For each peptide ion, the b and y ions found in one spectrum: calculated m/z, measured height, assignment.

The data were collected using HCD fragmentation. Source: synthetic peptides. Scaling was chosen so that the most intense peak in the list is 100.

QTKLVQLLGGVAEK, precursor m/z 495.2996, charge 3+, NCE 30
147.1128; 6 [y1]
276.1554; 8 [y2]
337.1976; 6 [y7 2+]
347.1925; 14 [y3]
349.7134; 5 [b6 2+]
406.2554; 4 [b7 2+]
446.2609; 3 [y4]
471.2926; 1 [b4]
503.2824; 9 [y5]
560.3038; 100 [y6]
570.3610; 5 [b5]
627.8926; 1 [y12 2+]
673.3879; 44 [y7]
698.4196; 11 [b6]
786.4720; 20 [y8]
811.5036; 7 [b7]

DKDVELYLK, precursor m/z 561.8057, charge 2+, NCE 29
147.1128; 22 [y1]
244.1292; 17 [b2]
260.1969; 16 [y2]
359.1561; 19 [b3]
423.2602; 13 [y3]
458.2245; 7 [b4]
504.2922; 35 [y8 2+]
536.3442; 14 [y4]
587.2672; 3 [b5]
665.3868; 22 [y5]
700.3512; 8 [b6]
764.4553; 30 [y6]
863.4146; 13 [b7]
879.4822; 100 [y7]
976.4986; 7 [b8]

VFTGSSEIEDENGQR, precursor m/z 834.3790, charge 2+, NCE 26
175.1190; 10 [y1]
247.1441; 54 [b2]
303.1775; 3 [y2]
348.1918; 21 [b3]
360.1990; 16 [y3]
405.2133; 6 [b4]
474.2419; 25 [y4]
492.2453; 7 [b5]
579.2773; 3 [b6]
588.7600; 1 [y10 2+]
603.2845; 23 [y5]
632.2760; 2 [y11 2+]
660.7867; 6 [y12 2+]
708.3199; 15 [b7]
711.3106; 73 [y13 2+]
718.3115; 41 [y6]
784.8448; 23 [y14 2+]
821.4039; 10 [b8]
847.3541; 100 [y7]
950.4465; 4 [b9]
960.4381; 73 [y8]
1065.4735; 2 [b10]
1089.4807; 37 [y9]
1176.5127; 56 [y10]
1194.5161; 2 [b11]
1263.5448; 29 [y11]
1308.5590; 1 [b12]
1320.5663; 54 [y12]
1421.6139; 63 [y13]
1493.6390; 1 [b14]
1568.6824; 2 [y14]

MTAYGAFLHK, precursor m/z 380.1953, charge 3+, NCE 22
147.1128; 14 [y1]
233.0954; 16 [b2]
272.6657; 11 [y4 2+]
284.1717; 14 [y2]
308.1843; 5 [y5 2+]
336.6950; 9 [y6 2+]
397.2558; 15 [y3]
418.2267; 77 [y7 2+]
453.7452; 66 [y8 2+]
504.2691; 100 [y9 2+]
524.2173; 2 [b5]
544.3242; 22 [y4]
595.2545; 2 [b6]
615.3613; 8 [y5]
672.3828; 68 [y6]
835.4461; 61 [y7]
906.4832; 3 [y8]

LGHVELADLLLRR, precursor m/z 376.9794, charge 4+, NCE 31
175.1190; 27 [y1]
222.6557; 1 [y3 2+]
268.6450; 3 [b5 2+]
279.1977; 5 [y4 2+]
308.1717; 21 [b3]
331.2201; 1 [y2]
335.7398; 100 [y5 2+]
393.2532; 32 [y6 2+]
407.2401; 5 [b4]
428.7718; 55 [y7 2+]
444.3041; 5 [y3]
445.6016; 12 [y11 3+]
464.6088; 21 [y12 3+]
485.3138; 37 [y8 2+]
536.2827; 21 [b5]
549.8351; 44 [y9 2+]
557.3882; 2 [y4]
599.3693; 86 [y10 2+]
649.3668; 3 [b6]
670.4722; 3 [y5]
785.4992; 1 [y6]
856.5363; 1 [y7]

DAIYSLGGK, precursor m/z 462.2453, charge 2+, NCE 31
147.1128; 4 [y1]
187.0713; 29 [b2]
204.1343; 9 [y2]
261.1557; 33 [y3]
300.1554; 7 [b3]
369.2133; 1 [y7 2+]
374.2398; 21 [y4]
461.2718; 44 [y5]
624.3351; 100 [y6]
737.4192; 29 [y7]

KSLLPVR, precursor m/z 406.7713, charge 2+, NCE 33
175.1190; 13 [y1]
216.1343; 2 [b2]
329.2183; 2 [b3]
371.2401; 31 [y3]
442.3024; 2 [b4]
484.3242; 20 [y4]
597.4083; 34 [y5]
684.4403; 100 [y6]

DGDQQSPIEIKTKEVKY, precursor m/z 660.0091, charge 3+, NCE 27
173.0557; 17 [b2]
182.0812; 9 [y1]
288.0826; 33 [b3]
310.1761; 14 [y2]
409.2445; 9 [y3]
416.1412; 18 [b4]
448.2660; 5 [y7 2+]
504.8080; 8 [y8 2+]
538.2871; 2 [y4]
544.1998; 12 [b5]
569.3293; 8 [y9 2+]
625.8714; 4 [y10 2+]
631.2318; 5 [b6]
666.3821; 3 [y5]
674.3978; 55 [y11 2+]
717.9138; 100 [y12 2+]
767.4298; 6 [y6]
781.9431; 44 [y13 2+]
785.3914; 3 [b14 2+]
834.9256; 1 [b15 2+]
845.9724; 12 [y14 2+]
895.5247; 5 [y7]
898.9731; 4 [b16 2+]
903.4858; 7 [y15 2+]
1008.6088; 4 [y8]
1137.6514; 3 [y9]
1347.7882; 1 [y11]

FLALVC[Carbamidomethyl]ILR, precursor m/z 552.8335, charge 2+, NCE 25
175.1190; 3 [y1]
261.1598; 52 [b2]
332.1969; 25 [b3]
401.2871; 2 [y3]
422.7573; 6 [y7 2+]
445.2809; 9 [b4]
544.3494; 2 [b5]
561.3177; 22 [y4]
660.3862; 34 [y5]
773.4702; 24 [y6]
844.5073; 100 [y7]
957.5914; 5 [y8]

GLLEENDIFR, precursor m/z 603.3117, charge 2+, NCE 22
171.1128; 28 [b2]
175.1190; 9 [y1]
284.1969; 35 [b3]
322.1874; 17 [y2]
413.2395; 14 [b4]
435.2714; 6 [y3]
461.7169; 4 [y7 2+]
518.2589; 100 [y8 2+]
542.2820; 6 [b5]
550.2984; 8 [y4]
574.8010; 3 [y9 2+]
656.3250; 1 [b6]
664.3413; 21 [y5]
771.3519; 2 [b7]
793.3839; 43 [y6]
884.4360; 2 [b8]
922.4265; 54 [y7]
1031.5044; 1 [b9]
1035.5105; 19 [y8]

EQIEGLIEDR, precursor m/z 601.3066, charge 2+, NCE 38
175.1190; 57 [y1]
258.1085; 48 [b2]
290.1459; 35 [y2]
371.1925; 3 [b3]
419.1885; 27 [y3]
532.2725; 39 [y4]
645.3566; 14 [y5]
702.3781; 100 [y6]
831.4207; 79 [y7]
944.5048; 57 [y8]